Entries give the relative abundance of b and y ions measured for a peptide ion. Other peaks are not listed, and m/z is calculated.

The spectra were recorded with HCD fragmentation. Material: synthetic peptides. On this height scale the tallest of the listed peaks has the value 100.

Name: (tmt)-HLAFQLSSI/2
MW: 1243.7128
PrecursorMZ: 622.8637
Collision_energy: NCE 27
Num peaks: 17
132.102 5 y1
219.134 19 y2
306.166 9 y3
349.713 4 b4^2
367.229 3 b1
413.742 100 b5^2
419.250 6 y4
470.284 56 b6^2
480.313 5 b2
513.800 28 b7^2
547.309 2 y5
551.350 12 b3
557.316 6 b8^2
698.419 16 b4
826.477 27 b5
939.561 19 b6
1026.593 7 b7

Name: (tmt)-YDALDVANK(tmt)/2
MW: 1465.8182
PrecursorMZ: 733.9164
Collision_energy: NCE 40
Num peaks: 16
376.276 23 y1
393.234 19 b1
490.319 26 y2
508.260 83 b2
561.356 31 y3
579.298 33 b3
660.424 42 y4
692.382 21 b4
775.451 18 y5
807.409 100 b5
888.535 8 y6
906.477 17 b6
959.572 15 y7
977.514 13 b7
1074.599 8 y8
1091.557 6 b8

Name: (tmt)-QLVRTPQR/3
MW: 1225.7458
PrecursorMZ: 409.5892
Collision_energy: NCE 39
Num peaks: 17
175.119 80 y1
200.619 12 y3^2
251.143 2 y4^2
303.178 8 y2
329.193 2 y5^2
358.229 97 b1
363.745 39 b4^2
378.727 5 y6^2
400.230 55 y3
414.269 23 b5^2
435.269 11 y7^2
462.795 3 b6^2
471.313 100 b2
501.278 35 y4
526.824 26 b7^2
570.381 20 b3
869.532 2 y7

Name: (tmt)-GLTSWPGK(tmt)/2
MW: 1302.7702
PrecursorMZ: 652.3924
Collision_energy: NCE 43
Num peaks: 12
287.192 37 b1
376.276 24 y1
400.276 28 b2
433.297 11 y2
501.323 29 b3
530.350 100 y3
588.355 45 b4
716.429 10 y4
774.435 10 b5
803.461 4 y5
904.509 4 y6
928.509 1 b7

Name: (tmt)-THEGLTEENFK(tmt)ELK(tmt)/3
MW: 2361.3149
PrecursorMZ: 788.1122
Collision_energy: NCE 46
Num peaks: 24
234.642 3 b2^2
299.163 9 b3^2
327.674 29 b4^2
331.218 100 b1
376.276 97 y1
468.277 70 b2
488.334 3 y4^2
489.360 59 y2
561.868 6 y5^2
563.783 4 b8^2
597.319 53 b3
618.402 41 y3
618.889 4 y6^2
654.341 57 b4
683.411 5 y7^2
767.425 31 b5
798.456 4 y9^2
868.473 12 b6
975.660 9 y4
997.515 15 b7
1122.729 5 y5
1126.558 14 b8
1240.601 17 b9
1387.669 7 b10

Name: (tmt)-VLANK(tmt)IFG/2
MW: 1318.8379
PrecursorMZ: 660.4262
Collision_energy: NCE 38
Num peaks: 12
223.108 3 y2
329.239 89 b1
442.323 48 b2
492.834 100 b5^2
513.360 31 b3
549.376 87 b6^2
622.910 38 b7^2
627.403 19 b4
693.450 15 y4
807.493 23 y5
878.530 34 y6
991.614 53 y7

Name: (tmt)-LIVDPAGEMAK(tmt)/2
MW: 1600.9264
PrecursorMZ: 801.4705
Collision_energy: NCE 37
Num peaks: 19
343.254 63 b1
376.276 37 y1
447.313 13 y2
456.338 50 b2
555.407 20 b3
578.353 17 y3
670.434 96 b4
707.396 4 y4
764.417 11 y5
835.455 6 y6
838.524 3 b6
895.545 3 b7
932.507 100 y7
1024.588 6 b8
1047.534 16 y8
1146.603 11 y9
1155.628 4 b9
1226.665 3 b10
1259.687 9 y10

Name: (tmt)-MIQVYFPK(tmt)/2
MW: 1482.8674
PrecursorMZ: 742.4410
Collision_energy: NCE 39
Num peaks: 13
361.211 50 b1
376.276 44 y1
473.328 100 y2
474.295 18 b2
602.353 42 b3
620.397 18 y3
701.422 22 b4
783.460 15 y4
864.485 22 b5
882.529 6 y5
1010.587 3 y6
1011.553 11 b6
1123.671 3 y7